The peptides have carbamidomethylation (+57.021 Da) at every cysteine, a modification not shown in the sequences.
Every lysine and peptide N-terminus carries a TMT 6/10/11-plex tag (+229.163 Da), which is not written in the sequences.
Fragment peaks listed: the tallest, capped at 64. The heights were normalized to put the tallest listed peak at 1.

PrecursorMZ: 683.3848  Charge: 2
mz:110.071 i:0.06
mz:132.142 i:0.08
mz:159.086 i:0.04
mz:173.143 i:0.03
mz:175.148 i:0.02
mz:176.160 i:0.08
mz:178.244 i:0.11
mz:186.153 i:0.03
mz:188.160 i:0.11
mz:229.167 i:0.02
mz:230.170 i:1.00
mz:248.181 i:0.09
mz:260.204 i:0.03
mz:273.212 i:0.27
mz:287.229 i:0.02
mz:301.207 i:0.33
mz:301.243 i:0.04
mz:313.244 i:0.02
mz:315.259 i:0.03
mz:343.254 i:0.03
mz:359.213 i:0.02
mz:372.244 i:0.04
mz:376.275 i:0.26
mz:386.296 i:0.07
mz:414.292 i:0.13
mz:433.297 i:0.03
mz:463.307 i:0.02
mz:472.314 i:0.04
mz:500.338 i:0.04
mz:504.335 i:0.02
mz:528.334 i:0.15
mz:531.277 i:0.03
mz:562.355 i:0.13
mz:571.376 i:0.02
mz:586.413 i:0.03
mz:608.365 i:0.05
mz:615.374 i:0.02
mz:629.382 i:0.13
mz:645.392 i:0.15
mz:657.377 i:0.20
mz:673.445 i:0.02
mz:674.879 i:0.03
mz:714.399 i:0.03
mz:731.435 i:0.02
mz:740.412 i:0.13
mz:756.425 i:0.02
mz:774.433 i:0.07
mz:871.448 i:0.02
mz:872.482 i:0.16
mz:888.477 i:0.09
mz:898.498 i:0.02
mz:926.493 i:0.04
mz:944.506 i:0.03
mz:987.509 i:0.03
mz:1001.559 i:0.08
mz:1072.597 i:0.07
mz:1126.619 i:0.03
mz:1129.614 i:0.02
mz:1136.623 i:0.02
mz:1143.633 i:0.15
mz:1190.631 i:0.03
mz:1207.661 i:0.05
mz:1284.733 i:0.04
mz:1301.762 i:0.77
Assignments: 376.275 -> y1 +K | 562.355 -> y2 +W | 301.207 -> b1 +A | 414.292 -> b2 +L | 528.334 -> b3 +N | 657.377 -> b4 +E | 645.392 -> y3-CH4SO | 774.433 -> y4-CH4SO | 888.477 -> y5-CH4SO | 1001.559 -> y6-CH4SO | 740.412 -> b5-CH4SO | 926.493 -> b6-CH4SO | 273.212 -> a1 | 386.296 -> a2 | 500.338 -> a3 | 629.382 -> a4 | 230.170 -> tag ion
Peptide: ALNEM[+15.9949]WK (99%)
Formula: C56[13C]8H102N12[15N]2O16S
Explained intensity: 55%
Cleavages seen: 6 of 6
Measured neutral mass: 1364.755 Da
Order not shown by the fragments: none

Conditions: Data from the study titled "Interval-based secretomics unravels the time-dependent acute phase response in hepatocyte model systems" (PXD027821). organism=Homo sapiens. Sample conditions: material: secretome (cell culture supernatant). The digesting enzyme was trypsin. Spectra were acquired on Q Exactive.